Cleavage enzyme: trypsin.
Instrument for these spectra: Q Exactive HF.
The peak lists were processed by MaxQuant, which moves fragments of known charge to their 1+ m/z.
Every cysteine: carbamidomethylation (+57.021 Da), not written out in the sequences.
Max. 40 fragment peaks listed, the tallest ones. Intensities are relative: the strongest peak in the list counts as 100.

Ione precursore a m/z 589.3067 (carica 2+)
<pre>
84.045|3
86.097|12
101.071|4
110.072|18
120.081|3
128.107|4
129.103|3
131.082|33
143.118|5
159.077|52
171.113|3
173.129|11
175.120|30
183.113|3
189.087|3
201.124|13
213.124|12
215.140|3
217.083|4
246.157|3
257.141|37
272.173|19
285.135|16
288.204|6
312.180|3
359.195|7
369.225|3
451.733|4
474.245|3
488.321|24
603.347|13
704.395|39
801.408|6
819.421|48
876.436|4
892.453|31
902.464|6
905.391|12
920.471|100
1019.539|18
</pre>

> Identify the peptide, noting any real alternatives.
#1 SAVTDTDTVIR (secure, 99%)

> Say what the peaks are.
86.097: imm. L/I, 131.082: a2, 143.118: int(AV-CO), 159.077: b2, 171.113: int(AV), 173.129: int(VT-CO), 175.120: y1, 183.113: int(VT-H2O), 189.087: int(TD-CO), 201.124: int(VT), 217.083: int(TD), 288.204: y2, 359.195: b4, 451.733: y8-H2O^2, 488.321: y4, 603.347: y5, 704.395: y6, 801.408: y7-H2O, 819.421: y7, 902.464: y8-H2O, 920.471: y8, 1019.539: y9

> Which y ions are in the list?
y1, y2, y4, y5, y6, y7, y8 and y9.